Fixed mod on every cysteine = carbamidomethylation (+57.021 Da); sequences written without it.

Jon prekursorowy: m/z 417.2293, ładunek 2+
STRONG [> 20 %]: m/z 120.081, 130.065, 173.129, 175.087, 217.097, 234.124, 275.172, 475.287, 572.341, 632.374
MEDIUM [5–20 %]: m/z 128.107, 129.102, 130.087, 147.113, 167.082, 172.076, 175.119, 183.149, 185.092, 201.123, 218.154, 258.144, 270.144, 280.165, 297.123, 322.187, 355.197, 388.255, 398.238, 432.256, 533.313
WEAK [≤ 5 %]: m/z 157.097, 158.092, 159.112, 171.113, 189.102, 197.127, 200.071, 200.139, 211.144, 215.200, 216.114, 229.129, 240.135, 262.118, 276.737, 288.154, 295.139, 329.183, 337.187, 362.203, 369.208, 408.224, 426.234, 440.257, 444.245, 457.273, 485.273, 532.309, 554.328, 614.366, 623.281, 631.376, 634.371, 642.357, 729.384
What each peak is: 147.11: y1 +K, 275.17: y3 +GA, 388.26: y4 +L, 475.29: y5 +S, 572.34: y6 +P, 262.12: b2 +NF, 129.10: y1-H2O, 130.09: y1-NH3, 200.14: y2-H2O, 201.12: y2-NH3, 258.14: y3-NH3, 457.27: y5-H2O, 554.33: y6-H2O, 234.12: a2, 408.22: precursor-H2O²⁺, 157.10: internal-PS-CO, 167.08: internal-PS-H2O, 171.11: internal-LG, 185.09: internal-PS, 329.18: internal-SLGA, 355.20: internal-PSLG, 426.23: internal-PSLGA, 120.08: Imm-F
Likeliest peptide: NFPSLGAK
Estimated probability: 0.99
Other candidates: none
Molecular formula: C38H60N10O11 | Precursor neutral mass: 832.444 Da | Stretches of unproven order: N1-F2, G6-A7

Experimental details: organism=Aspergillus fumigatus CEA10. Recorded for this sample: strain: CEA10; extract: SDS buffer extract. Proteins were proteolysed with trypsin. Mass spectrometer used: Q Exactive HF.